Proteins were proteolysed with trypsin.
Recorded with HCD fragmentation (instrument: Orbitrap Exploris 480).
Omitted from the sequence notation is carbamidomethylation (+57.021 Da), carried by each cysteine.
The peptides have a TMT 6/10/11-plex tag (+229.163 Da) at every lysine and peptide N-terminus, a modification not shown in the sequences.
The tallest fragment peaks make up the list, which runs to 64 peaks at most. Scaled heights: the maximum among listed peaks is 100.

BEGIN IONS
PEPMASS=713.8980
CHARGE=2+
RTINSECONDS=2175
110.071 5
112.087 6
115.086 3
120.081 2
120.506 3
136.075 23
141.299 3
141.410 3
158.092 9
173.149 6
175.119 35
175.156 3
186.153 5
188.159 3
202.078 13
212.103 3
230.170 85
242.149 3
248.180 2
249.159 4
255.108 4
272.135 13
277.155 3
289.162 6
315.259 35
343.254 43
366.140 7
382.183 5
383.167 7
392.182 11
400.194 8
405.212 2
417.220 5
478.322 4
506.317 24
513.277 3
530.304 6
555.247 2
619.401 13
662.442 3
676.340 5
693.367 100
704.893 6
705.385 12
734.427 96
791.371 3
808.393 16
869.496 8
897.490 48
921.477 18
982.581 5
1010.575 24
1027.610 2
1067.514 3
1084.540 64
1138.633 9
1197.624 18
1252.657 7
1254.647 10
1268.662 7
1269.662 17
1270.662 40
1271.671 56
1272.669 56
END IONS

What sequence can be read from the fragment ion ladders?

The neutral mass of the precursor (m/z 713.8980, 2+) is 1425.781 Da.

y ladder (C-terminus first), start = water + proton (19.018):
y1 175.119: +156.101 = R
y2 289.162: +114.043 = N
y3 417.220: +128.058 = Q
y4 530.304: +113.084 = L/I
y5 693.367: +163.063 = Y
y6 808.393: +115.026 = D
y7 921.477: +113.084 = L/I
y8 1084.540: +163.063 = Y
What remains between the final y ion and the whole peptide (MH+)? 342.25 = L/I with the terminal +229.16

b-ion ladder, read starting at the N-terminus, from a single proton (1.007):
b1 343.254: +342.247 = L/I with the terminal +229.16
b2 506.317: +163.063 = Y
b3 619.401: +113.084 = L/I
b4 734.427: +115.026 = D
b5 897.490: +163.063 = Y
b6 1010.575: +113.085 = L/I
b7 1138.633: +128.058 = Q
From the final b ion to the full peptide (MH+, water subtracted): 270.15 = a gap that could be N + R

The match is the peptide IYLDYLQNR. Its calculated mass is 1425.782 Da. These steps cannot tell L from I.

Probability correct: 99%
Peak identities:
112.087 → Imm-R-NH3
136.075 → Imm-Y
158.092 → y(1)-NH3
175.119 → y(1)
230.170 → whole tag
242.149 → int. LQ
249.159 → int. YL-CO
272.135 → y(2)-NH3
277.155 → int. YL
289.162 → y(2)
315.259 → a(1)
343.254 → b(1)
392.182 → int. YLD
400.194 → y(3)-NH3
405.212 → int. YLQ
417.220 → y(3)
478.322 → a(2)
506.317 → b(2)
513.277 → y(4)-NH3
530.304 → y(4)
555.247 → int. YLDY
619.401 → b(3)
676.340 → y(5)-NH3
693.367 → y(5)
704.893 → prec-H2O^2
705.385 → prec-NH3^2
734.427 → b(4)
791.371 → y(6)-NH3
808.393 → y(6)
869.496 → a(5)
897.490 → b(5)
921.477 → y(7)
982.581 → a(6)
1010.575 → b(6)
1067.514 → y(8)-NH3
1084.540 → y(8)
1138.633 → b(7)